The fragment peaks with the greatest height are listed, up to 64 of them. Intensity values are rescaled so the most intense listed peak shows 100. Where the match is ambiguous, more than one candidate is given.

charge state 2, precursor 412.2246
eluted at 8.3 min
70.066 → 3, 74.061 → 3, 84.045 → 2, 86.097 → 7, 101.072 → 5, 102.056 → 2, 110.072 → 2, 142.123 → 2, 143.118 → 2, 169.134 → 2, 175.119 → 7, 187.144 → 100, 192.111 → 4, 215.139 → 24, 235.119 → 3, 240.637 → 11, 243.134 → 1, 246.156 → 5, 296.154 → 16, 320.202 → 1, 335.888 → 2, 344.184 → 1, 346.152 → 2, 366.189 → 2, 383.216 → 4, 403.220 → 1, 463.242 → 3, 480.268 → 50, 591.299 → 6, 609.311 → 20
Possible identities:
  TIEPHAR (secure)
Mods: none
Error: -0.2 ppm
Intensity explained: 93%
Bonds covered: 5 of 6
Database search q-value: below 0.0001
Measured neutral mass: 822.435 Da
What each peak is:
70.066 → 3 [imm. P], 74.061 → 3 [a1], 84.045 → 2 [imm. E-18], 86.097 → 7 [imm. L/I], 101.072 → 5 [n/a], 102.056 → 2 [imm. E], 110.072 → 2 [imm. H], 142.123 → 2 [n/a], 143.118 → 2 [n/a], 169.134 → 2 [n/a], 175.119 → 7 [y1], 187.144 → 100 [a2], 192.111 → 4 [n/a], 215.139 → 24 [b2], 235.119 → 3 [int PH], 240.637 → 11 [y4^2+], 243.134 → 1 [int IE], 246.156 → 5 [y2], 296.154 → 16 [y5-18^2+], 320.202 → 1 [n/a], 335.888 → 2 [n/a], 344.184 → 1 [b3], 346.152 → 2 [n/a], 366.189 → 2 [y3-17], 383.216 → 4 [y3], 403.220 → 1 [parent-18^2+], 463.242 → 3 [y4-17], 480.268 → 50 [y4], 591.299 → 6 [y5-18], 609.311 → 20 [y5]

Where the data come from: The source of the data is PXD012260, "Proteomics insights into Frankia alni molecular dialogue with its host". In terms of species, the sample is from Frankia alni ACN14a. Recorded for this sample: strain: ACN14a. Enzymatic digestion was performed using trypsin. Recorded on Q Exactive.